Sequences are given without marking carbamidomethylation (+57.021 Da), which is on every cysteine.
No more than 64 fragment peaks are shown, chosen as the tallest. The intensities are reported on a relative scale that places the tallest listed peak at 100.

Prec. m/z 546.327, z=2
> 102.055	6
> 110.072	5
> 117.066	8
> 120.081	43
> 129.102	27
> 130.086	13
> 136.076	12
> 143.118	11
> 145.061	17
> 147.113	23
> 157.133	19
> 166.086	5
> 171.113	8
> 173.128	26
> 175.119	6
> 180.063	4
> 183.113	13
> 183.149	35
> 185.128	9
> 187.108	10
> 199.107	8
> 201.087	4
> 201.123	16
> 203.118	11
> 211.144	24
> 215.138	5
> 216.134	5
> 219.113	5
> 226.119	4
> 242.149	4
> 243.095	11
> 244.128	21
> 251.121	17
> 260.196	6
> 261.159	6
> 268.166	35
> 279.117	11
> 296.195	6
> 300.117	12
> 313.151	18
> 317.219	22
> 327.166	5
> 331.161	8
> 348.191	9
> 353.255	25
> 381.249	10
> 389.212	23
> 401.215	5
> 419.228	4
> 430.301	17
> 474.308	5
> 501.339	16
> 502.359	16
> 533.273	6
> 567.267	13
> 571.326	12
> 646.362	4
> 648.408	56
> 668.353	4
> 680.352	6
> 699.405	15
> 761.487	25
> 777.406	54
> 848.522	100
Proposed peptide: SGVSIFALGIK (near certain)
Mods: none; Formula: C51H86N12O14; Calculated mass: 1090.6386 Da; Matched intensity: 58%; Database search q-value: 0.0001; Observed mass: 1090.639 Da; Residues whose order the peaks leave open: S1-G2
Identified fragments: 848.522 y8 | 648.408 y6 | 120.081 immonium F | 129.102 y1-H2O | 173.128 int. SI-CO | 761.487 y7 | 147.113 y1 | 317.219 y3 | 244.128 b3 | 157.133 int. AL-CO | 313.151 b4-H2O | 430.301 y4 | 145.061 b2 | 501.339 y5 | 201.123 int. SI | 183.113 int. SI-H2O | 130.086 y1-NH3 | 143.118 int. LG-CO | 187.108 int. VS | 381.249 y7^2+ | 185.128 int. AL | 348.191 int. SIF | 331.161 b4 | 117.066 a2 | 171.113 int. LG | 260.196 y2 | 261.159 int. IF | 216.134 a3 | 219.113 int. FA | 226.119 b3-H2O | 242.149 int. ALG | 419.228 int. SIFA

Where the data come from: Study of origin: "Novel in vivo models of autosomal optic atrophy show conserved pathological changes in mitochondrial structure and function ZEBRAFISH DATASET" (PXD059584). The sample analysed here came from Danio rerio. 25 larval heads lysed in LYSE buffer with beads and sonication; iST kit (PreOmics) digestion; C18 nano-LC (Ultimate 3000 RSLCnano) on Q Exactive, HCD; MaxQuant label-free quantification. Experimental condition: material: larval heads. The peptides come from proteins digested with trypsin. Source instrument: Q Exactive. Fragment peaks have been charge-reduced to 1+ wherever their charge could be determined.